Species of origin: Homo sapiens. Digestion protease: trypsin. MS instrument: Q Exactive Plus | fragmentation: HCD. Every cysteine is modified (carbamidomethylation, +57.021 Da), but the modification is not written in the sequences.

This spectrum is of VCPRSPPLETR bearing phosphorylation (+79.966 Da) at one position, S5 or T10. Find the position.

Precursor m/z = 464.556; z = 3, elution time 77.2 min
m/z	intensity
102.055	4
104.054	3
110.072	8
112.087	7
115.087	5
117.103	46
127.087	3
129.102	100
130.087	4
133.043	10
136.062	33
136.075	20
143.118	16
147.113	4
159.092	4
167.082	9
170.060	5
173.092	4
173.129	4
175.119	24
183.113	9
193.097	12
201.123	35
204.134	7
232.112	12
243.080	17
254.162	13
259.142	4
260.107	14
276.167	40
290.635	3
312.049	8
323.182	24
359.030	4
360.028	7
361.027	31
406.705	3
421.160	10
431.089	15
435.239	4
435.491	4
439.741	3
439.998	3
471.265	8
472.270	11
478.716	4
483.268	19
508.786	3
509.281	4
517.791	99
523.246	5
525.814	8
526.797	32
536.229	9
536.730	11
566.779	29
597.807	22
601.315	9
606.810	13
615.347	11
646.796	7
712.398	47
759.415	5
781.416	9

There is a fit between y(2)+ at 276.167, y(5)+ at 615.347 and y(6)+ at 712.398 and S5, and none between y(2)+ at 276.167, y(5)+ at 615.347 and y(6)+ at 712.398 and T10. The residue carrying it is S5: VCPRS(+79.97)PPLETR.

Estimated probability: 99%
Fragment matches: 102.055: E immonium, 112.087: R-NH3 immonium, 133.043: C(cam) immonium, 175.119: y(1)+, 232.112: a(2)+, 259.142: y(2)-NH3+, 260.107: b(2)+, 276.167: y(2)+, 421.160: internal PRS(+79.97), 517.791: y(9)-H3PO4++, 566.779: y(9)++, 597.807: y(10)-H3PO4++, 615.347: y(5)+, 646.796: y(10)++, 712.398: y(6)+, 781.416: y(7)-H3PO4+